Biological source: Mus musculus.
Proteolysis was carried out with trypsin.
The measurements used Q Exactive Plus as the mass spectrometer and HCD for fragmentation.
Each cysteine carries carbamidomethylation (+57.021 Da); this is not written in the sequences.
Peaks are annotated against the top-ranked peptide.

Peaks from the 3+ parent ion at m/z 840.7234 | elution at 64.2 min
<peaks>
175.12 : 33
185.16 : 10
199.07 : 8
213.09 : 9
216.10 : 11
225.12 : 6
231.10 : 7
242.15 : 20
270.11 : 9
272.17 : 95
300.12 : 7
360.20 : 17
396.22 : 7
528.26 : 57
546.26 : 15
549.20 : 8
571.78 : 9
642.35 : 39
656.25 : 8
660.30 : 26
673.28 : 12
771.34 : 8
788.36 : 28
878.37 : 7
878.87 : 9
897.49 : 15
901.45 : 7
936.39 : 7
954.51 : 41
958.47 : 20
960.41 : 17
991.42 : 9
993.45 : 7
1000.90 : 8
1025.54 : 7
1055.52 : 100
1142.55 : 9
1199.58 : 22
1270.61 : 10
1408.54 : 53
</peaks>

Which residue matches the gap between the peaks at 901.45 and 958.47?
The gap is 57.02, which matches glycine (G), residue mass 57.02.

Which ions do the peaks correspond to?
* 175.12 = y(1)
* 213.09 = internal TE-18
* 216.10 = internal QS
* 225.12 = b(2)-17
* 231.10 = internal TE
* 242.15 = b(2)
* 360.20 = y(3)
* 396.22 = internal PGLQ
* 528.26 = y(10)(2+)
* 546.26 = y(5)
* 571.78 = y(11)(2+)
* 660.30 = y(6)
* 771.34 = y(7)-17
* 788.36 = y(7)
* 901.45 = y(8)
* 958.47 = y(9)
* 1055.52 = y(10)
* 1142.55 = y(11)
* 1199.58 = y(12)
* 1270.61 = y(13)

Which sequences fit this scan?
LQSTEFSPSGSEAGSPGLQNGEGQR
Est. probability: 99%

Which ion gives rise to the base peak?
mz=1055.52; ion=y(10); description=the last 10 residues (PGLQNGEGQR), charge 1+